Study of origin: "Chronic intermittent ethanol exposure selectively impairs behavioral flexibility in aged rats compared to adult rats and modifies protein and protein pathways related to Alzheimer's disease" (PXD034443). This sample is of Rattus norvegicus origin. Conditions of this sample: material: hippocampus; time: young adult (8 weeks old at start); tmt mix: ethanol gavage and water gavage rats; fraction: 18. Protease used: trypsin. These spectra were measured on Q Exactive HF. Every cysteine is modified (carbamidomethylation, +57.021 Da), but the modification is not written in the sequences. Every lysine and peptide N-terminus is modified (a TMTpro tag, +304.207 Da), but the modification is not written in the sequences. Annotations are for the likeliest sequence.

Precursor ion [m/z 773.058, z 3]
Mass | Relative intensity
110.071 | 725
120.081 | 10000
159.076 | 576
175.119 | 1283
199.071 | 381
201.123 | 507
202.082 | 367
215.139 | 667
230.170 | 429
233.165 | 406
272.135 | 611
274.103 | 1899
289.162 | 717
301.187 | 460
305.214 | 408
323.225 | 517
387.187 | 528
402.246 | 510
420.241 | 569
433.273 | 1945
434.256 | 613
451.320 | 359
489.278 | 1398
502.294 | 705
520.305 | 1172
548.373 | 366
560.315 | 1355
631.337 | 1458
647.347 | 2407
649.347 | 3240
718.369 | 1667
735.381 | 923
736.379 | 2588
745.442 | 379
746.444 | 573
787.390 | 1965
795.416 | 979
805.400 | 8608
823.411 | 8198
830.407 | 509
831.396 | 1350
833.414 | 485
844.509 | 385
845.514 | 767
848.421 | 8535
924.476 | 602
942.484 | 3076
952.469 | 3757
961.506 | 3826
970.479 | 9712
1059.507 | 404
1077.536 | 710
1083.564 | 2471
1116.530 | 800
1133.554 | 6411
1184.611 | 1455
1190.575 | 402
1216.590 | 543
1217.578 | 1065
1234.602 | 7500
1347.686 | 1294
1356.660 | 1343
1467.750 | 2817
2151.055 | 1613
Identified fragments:
- y1, 175.119
- y2, 289.162
- y3, 402.246
- y4, 489.278
- y5, 560.315
- y6, 647.347
- y8, 848.421
- y9, 961.506
- y11, 1133.554
- y12, 1234.602
- y13, 1347.686
- b1, 433.273
- b2, 520.305
- b3, 649.347
- b4, 736.379
- b5, 823.411
- b6, 970.479
- b7, 1083.564
- b8, 1184.611
- b10, 1356.660
- y2-NH3, 272.135
- y8-H2O, 830.407
- y8-NH3, 831.396
- y10-NH3, 1059.507
- y11-NH3, 1116.530
- y12-H2O, 1216.590
- y12-NH3, 1217.578
- b2-H2O, 502.294
- b3-H2O, 631.337
- b4-H2O, 718.369
- b5-H2O, 805.400
- b6-H2O, 952.469
- a5, 795.416
- a6, 942.484
- int TG, 159.076
- int SL, 201.123
- int NS, 202.082
- int IT, 215.139
- int TGD, 274.103
- int ITGD, 387.187
- imm(F), 120.081
- whole tag, 305.214
Match: QSESSFITGDINSSASLNR (99%)
Mods: only the fixed ones | Elemental formula: C90[13C]7H158N26[15N]2O37 | Calculated mass: 2316.1518 Da | Explained intensity: 87% | Bonds covered: 16 of 18 | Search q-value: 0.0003 | Order not fixed by the main ion series: G9-D10, N12-S13